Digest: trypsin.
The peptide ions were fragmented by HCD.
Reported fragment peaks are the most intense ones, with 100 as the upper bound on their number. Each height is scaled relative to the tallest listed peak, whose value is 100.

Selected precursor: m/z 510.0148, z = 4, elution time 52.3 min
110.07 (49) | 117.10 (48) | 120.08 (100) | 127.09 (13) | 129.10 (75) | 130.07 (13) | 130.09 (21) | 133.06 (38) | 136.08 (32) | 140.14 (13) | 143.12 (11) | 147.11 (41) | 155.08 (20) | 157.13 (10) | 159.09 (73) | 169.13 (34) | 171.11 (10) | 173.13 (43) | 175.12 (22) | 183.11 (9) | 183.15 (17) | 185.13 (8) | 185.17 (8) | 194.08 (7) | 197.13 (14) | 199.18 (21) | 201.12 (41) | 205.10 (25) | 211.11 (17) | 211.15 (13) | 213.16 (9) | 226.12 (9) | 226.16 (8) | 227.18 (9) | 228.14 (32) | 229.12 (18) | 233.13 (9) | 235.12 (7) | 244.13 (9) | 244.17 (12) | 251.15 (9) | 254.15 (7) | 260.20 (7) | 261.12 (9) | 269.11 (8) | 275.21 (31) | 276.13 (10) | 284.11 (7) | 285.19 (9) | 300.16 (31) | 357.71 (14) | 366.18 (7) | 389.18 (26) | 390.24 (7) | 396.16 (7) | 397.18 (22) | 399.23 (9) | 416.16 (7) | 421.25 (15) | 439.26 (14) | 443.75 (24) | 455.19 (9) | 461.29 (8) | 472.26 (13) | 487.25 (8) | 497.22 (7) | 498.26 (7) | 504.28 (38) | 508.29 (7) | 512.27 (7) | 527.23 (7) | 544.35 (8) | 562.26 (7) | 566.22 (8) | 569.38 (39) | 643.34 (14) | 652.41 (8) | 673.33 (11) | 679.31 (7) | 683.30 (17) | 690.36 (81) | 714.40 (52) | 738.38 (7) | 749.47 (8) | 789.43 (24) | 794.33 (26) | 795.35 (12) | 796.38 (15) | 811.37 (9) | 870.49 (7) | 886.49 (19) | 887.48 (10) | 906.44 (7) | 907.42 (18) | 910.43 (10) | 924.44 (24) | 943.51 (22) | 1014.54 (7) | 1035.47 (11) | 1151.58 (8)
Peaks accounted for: imm. H 110.07, y1-H2O 129.10, y1-NH3 130.09, y1 147.11, imm. W 159.09, b2-NH3 211.11, internal AGP 226.12, b2 228.14, y4-NH3(2+) 244.13, internal GPV 254.15, y2 275.21, internal DLA 300.16, internal HID 366.18, y3 390.24, y7(2+) 443.75, internal WMH 455.19, y8(2+) 472.26, y4-NH3 487.25, internal MHID 497.22, y4 504.28, y5-NH3 673.33, y5 690.36, y6 789.43, y7 886.49, b7 910.43, y8 943.51, y9 1014.54, b10 1151.58
Plausible peptides: {"VQWMHIDLAGPVWNDKK": 0.99}
PTMs: none | Chemical formula: C94H141N25O24S | Observed mass: 2036.030 Da | Order not fixed by the main ion series: V1-Q2, W3-D7